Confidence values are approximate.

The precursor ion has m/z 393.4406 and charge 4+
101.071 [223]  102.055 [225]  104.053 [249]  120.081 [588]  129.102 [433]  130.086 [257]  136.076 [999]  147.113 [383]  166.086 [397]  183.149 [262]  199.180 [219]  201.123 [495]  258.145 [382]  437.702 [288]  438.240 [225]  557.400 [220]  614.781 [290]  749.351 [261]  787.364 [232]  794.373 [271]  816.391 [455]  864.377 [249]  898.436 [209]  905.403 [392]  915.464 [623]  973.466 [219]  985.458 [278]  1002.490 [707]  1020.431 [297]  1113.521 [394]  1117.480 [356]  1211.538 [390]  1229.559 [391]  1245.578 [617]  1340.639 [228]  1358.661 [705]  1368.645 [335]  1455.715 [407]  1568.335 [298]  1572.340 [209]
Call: none found

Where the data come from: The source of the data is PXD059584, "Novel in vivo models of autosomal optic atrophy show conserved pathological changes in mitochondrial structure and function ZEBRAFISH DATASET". Sample origin: Danio rerio. The sample: material: larval heads. Digestion enzyme: trypsin. Acquisition instrument: Q Exactive. These are deconvoluted peaks, so an ion of higher charge, the precursor included, can appear at its 1+ m/z.